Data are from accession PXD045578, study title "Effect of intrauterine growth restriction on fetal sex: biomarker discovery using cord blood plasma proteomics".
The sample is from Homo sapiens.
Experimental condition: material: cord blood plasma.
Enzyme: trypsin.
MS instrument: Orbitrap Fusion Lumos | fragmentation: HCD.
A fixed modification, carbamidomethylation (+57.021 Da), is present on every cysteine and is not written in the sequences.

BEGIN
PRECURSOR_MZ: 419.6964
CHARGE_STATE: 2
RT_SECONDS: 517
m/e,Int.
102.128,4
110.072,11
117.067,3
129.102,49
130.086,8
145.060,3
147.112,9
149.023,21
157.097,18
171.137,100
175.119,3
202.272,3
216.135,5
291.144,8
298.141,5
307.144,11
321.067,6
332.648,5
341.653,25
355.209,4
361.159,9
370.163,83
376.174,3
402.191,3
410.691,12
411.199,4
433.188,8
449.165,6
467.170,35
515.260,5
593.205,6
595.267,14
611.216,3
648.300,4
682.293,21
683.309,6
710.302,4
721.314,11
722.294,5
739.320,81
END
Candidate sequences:
* VGSKCCK | 99%
Modified residues: only the fixed ones
Molecular formula: C32H59N11O11S2
Matched intensity: 69%
Cleavages seen: 6 of 6
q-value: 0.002
Protein match: Albumin (ALB, P02768)
Protein positions: 457-463
Taxon: Homo sapiens
Residues the ladder does not order: none
Assigned peaks:
370.16: y6++
739.32: y6+
129.10: a2+
467.17: y3+
341.65: y5++
682.29: y5+
157.10: b2+
595.27: y4+
410.69: parent-H2O++
307.14: y2+
721.31: y6-H2O+
147.11: y1+
361.16: y6-H2O++
130.09: y1-NH3+
433.19: int. GSKC
321.07: int. CC
449.17: y3-H2O+
298.14: y4++
216.14: a3+
722.29: y6-NH3+
332.65: y5-H2O++
145.06: int. GS
117.07: int. GS-CO